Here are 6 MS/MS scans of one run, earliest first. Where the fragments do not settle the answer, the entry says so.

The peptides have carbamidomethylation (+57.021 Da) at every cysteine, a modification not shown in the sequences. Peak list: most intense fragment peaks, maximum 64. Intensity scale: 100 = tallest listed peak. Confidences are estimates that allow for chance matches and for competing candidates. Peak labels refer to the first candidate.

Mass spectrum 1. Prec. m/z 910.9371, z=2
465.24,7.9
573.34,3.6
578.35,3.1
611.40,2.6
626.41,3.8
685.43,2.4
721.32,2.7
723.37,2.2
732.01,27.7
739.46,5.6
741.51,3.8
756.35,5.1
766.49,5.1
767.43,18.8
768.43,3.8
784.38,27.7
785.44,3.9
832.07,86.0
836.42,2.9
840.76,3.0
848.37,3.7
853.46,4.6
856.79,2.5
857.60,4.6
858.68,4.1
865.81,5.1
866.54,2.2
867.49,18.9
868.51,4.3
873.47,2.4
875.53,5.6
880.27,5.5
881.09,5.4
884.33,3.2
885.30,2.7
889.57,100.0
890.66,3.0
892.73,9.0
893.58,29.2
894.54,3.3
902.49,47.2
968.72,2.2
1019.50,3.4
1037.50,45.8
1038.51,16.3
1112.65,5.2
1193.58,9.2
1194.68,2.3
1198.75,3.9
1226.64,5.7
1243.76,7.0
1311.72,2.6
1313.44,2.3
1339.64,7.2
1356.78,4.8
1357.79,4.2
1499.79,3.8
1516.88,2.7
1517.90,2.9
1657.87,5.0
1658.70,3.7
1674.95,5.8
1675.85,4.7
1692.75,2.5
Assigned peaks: 465.24 = y4, 578.35 = y5, 611.40 = b5-NH3, 685.43 = b6, 732.01 = y14^2, 756.35 = a7, 767.43 = b7-NH3, 768.43 = b7-NH3+i, 784.38 = b7, 785.44 = b7+i, 832.07 = y16^2, 836.42 = y8-NH3, 1019.50 = y10-H2O, 1037.50 = y10, 1112.65 = b11, 1193.58 = y12, 1194.68 = y12+i, 1226.64 = b12-NH3, 1243.76 = b12, 1339.64 = b13-NH3, 1356.78 = b13, 1357.79 = b13+i, 1499.79 = b14-NH3, 1516.88 = b14, 1517.90 = b14+i, 1657.87 = b16-NH3, 1658.70 = b16-NH3+i, 1674.95 = b16, 1675.85 = b16+i
ID: [Carbamyl]-DAELRGVPSSGMICSAK
Confidence: high, 85%
Molecular formula: C73H125N23O27S2 | Explained intensity: 49% | Precursor neutral mass: 1819.860 Da | Stretches of unproven order: A2-E3, L4-R5, P8-G11, S15-A16

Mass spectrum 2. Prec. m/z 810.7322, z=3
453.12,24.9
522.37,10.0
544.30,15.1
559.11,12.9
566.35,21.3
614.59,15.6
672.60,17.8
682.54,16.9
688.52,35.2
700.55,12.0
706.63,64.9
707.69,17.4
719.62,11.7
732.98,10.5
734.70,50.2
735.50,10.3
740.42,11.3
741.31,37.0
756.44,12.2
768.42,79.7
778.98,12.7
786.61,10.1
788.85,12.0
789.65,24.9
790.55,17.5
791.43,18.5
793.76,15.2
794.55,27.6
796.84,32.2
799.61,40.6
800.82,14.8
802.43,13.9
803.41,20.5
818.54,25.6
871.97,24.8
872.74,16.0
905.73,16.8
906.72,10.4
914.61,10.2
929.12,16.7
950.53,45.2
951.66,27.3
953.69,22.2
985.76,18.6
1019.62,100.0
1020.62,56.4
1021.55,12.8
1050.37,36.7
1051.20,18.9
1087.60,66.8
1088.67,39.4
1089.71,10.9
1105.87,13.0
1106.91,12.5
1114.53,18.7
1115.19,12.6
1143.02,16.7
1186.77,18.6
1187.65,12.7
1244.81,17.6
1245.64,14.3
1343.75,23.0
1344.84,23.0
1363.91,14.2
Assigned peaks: 544.30 = y9^2, 559.11 = b10^2, 672.60 = b12^2, 688.52 = y6, 706.63 = y12^2, 734.70 = y19^3, 741.31 = b13^2, 803.41 = y7, 818.54 = b7, 871.97 = b15^2, 950.53 = y8, 951.66 = y8+i, 985.76 = b17^2, 1019.62 = b9, 1020.62 = b9+i, 1050.37 = b18^2, 1087.60 = y9, 1088.67 = y9+i, 1186.77 = y10, 1187.65 = y10+i, 1244.81 = b11, 1245.64 = b11+i, 1343.75 = b12, 1344.84 = b12+i
ID: [Carbamyl]-GEVRAYVSNPQVHFDLNEQGK
Confidence: moderate, 65%
Precursor neutral mass: 2429.175 Da

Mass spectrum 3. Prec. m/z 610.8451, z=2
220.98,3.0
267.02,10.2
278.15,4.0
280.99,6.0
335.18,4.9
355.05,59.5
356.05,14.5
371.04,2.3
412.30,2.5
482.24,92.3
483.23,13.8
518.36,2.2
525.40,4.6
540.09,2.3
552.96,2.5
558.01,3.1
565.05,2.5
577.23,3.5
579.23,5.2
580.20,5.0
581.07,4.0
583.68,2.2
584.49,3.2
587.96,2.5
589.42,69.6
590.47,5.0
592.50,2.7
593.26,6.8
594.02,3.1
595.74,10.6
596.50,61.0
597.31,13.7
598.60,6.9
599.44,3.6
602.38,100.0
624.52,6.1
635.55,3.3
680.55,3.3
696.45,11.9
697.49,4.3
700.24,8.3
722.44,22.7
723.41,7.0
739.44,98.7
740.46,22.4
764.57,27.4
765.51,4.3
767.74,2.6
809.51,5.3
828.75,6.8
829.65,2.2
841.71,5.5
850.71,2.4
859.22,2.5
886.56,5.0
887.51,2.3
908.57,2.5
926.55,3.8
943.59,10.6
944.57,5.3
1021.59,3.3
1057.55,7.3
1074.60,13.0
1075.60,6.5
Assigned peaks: 278.15 = y2, 335.18 = y3, 412.30 = b3, 482.24 = y4, 483.23 = y4+i, 525.40 = b4, 579.23 = y5-H2O, 596.50 = a5, 597.31 = y5, 624.52 = b5, 696.45 = y6, 697.49 = y6+i, 722.44 = b6-NH3, 723.41 = b6-NH3+i, 739.44 = b6, 740.46 = b6+i, 809.51 = y7, 886.56 = b7, 887.51 = b7+i, 908.57 = y8, 926.55 = b8-NH3, 943.59 = b8, 944.57 = b8+i, 1021.59 = y9, 1057.55 = b9-NH3, 1074.60 = b9, 1075.60 = b9+i
ID: [Carbamyl]-RIVLVDFGMK
Confidence: moderate, 80%
Precursor neutral mass: 1219.676 Da

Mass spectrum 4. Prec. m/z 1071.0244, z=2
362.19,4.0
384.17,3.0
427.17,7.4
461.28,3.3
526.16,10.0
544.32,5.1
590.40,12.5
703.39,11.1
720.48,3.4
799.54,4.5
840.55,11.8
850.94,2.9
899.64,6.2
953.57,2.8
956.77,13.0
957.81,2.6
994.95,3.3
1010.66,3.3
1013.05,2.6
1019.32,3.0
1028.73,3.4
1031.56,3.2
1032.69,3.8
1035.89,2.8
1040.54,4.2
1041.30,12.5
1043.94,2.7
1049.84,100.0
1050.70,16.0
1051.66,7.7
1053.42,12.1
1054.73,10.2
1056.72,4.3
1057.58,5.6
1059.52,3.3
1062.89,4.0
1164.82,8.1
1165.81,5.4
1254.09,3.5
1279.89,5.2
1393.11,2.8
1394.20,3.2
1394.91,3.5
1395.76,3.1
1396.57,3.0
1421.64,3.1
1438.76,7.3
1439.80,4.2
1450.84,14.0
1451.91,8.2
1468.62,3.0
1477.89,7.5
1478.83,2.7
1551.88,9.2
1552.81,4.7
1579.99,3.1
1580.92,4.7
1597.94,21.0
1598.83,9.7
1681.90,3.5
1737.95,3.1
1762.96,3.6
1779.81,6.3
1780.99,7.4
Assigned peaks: 362.19 = y4, 427.17 = b3-H2O, 461.28 = y5, 526.16 = y10^2, 544.32 = b4, 590.40 = y6, 703.39 = y7, 720.48 = a6, 799.54 = y15^2, 840.55 = y8, 899.64 = y17^2, 953.57 = y9, 956.77 = y18^2, 1032.69 = y10-H2O, 1050.70 = y10, 1051.66 = y10+i, 1164.82 = y11, 1165.81 = y11+i, 1279.89 = y12, 1421.64 = b12-NH3, 1438.76 = b12, 1439.80 = b12+i, 1450.84 = y14, 1451.91 = y14+i, 1551.88 = b13, 1552.81 = b13+i, 1579.99 = y15-H2O, 1580.92 = y15-NH3, 1597.94 = y15, 1598.83 = y15+i, 1762.96 = b15-NH3
ID: [Carbamyl]-WNTVFGNDNPIHIEVGTGK
Confidence: high, 85%
Molecular formula: C95H141N27O30 | Explained intensity: 49% | Precursor neutral mass: 2140.034 Da | Stretches of unproven order: T3-V4, G6-N7, G16-K19

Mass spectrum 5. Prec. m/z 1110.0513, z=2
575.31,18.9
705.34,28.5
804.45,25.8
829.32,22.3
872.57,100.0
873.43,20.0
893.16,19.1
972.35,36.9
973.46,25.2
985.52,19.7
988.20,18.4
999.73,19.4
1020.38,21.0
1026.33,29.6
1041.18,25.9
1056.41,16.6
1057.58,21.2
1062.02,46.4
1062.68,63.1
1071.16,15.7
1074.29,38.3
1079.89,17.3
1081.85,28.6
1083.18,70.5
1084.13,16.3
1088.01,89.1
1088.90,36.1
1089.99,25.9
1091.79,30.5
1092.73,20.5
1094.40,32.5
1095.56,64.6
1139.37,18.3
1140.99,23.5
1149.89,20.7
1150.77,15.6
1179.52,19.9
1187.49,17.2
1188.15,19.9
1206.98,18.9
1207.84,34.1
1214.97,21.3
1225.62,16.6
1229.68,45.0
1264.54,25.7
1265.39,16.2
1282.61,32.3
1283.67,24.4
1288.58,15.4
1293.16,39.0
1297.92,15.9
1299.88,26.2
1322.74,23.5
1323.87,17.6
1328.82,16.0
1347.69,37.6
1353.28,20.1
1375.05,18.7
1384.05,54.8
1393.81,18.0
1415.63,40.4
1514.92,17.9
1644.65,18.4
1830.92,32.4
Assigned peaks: 575.31 = y4, 705.34 = b6, 804.45 = b7, 872.57 = y7, 985.52 = y8, 1229.68 = y10, 1328.82 = y11, 1347.69 = b12, 1415.63 = y12, 1514.92 = y13, 1830.92 = b16
ID: [Carbamyl]-AIFSNEVSVEDLPSLWNQK
Confidence: very low, 35%
Precursor neutral mass: 2218.088 Da

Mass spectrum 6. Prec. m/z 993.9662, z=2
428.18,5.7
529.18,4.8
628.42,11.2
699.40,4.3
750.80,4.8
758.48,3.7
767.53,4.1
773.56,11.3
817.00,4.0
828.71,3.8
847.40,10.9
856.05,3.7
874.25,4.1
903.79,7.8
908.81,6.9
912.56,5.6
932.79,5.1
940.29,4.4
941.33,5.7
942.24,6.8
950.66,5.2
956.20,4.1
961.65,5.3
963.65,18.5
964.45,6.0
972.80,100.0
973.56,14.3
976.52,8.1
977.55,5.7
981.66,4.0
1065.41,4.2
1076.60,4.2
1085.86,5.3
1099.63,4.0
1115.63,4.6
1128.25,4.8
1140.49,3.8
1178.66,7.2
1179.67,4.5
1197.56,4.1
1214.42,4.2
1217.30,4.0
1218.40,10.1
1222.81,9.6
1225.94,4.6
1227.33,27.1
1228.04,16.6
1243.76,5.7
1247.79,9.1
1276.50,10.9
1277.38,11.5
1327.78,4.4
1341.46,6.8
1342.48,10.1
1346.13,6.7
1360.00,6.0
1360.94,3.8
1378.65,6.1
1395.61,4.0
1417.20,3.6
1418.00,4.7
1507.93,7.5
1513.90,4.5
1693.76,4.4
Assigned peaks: 529.18 = b4, 628.42 = b5, 963.65 = y8-H2O, 981.66 = y8, 1247.79 = b10, 1378.65 = b11
ID: [Carbamyl]-NEELVSYQQLMAGWIY
Confidence: low, 40%
Precursor neutral mass: 1985.918 Da

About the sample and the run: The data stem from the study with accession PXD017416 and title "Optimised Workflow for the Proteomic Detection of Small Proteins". The sample comes from Bacillus subtilis subsp. subtilis str. 168. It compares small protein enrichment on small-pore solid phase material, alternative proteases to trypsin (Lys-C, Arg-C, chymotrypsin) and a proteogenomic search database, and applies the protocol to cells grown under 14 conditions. Sample conditions: strain: 168 trp+; material: cells; extract: Lys-C digest; method: LTQ Orbitrap Elite, CID. Digested with trypsin. Peptides were fragmented with CID. Expect fragment mass errors of up to 0.5 m/z.